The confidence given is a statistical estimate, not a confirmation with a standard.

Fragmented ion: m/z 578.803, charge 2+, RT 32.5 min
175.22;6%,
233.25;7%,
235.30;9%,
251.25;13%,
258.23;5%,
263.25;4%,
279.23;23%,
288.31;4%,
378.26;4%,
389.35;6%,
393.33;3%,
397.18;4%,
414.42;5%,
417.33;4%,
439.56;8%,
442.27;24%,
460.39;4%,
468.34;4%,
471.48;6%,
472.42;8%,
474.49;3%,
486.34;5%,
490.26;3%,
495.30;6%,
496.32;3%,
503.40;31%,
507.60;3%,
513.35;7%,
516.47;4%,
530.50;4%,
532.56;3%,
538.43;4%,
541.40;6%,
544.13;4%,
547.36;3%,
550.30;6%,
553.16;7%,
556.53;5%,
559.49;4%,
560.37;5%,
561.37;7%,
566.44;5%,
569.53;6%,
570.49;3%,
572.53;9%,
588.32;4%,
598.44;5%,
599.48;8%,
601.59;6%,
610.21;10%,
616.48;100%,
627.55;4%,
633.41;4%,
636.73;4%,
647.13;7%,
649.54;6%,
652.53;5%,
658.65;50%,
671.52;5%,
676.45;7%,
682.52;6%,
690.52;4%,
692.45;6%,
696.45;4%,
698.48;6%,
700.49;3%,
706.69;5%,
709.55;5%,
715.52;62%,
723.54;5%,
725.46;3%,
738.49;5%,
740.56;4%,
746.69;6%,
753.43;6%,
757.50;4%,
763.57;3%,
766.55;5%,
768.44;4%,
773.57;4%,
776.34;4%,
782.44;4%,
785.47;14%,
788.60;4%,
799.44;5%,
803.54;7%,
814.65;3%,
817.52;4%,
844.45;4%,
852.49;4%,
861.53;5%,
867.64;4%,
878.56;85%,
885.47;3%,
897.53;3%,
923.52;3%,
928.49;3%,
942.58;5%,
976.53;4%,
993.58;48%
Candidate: YDYVLNTLR [99%]
Molecular formula: C53H81N13O16 | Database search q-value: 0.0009 | Order not fixed by the main ion series: none
Peak annotations:
- y1, 175.22
- a2, 251.25
- b2, 279.23
- y2, 288.31
- y3, 389.35
- b3, 442.27
- y4-NH3, 486.34
- y4, 503.40
- b4, 541.40
- y5-H2O, 598.44
- y5-NH3, 599.48
- y5, 616.48
- y6-NH3, 698.48
- y6, 715.52
- b6, 768.44
- b7-NH3, 852.49
- y7, 878.56
- y8, 993.58

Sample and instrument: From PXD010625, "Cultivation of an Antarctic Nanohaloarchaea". Digestion protease: trypsin. MS instrument: Orbitrap Fusion Lumos. Fragment m/z values are accurate only to about 0.5.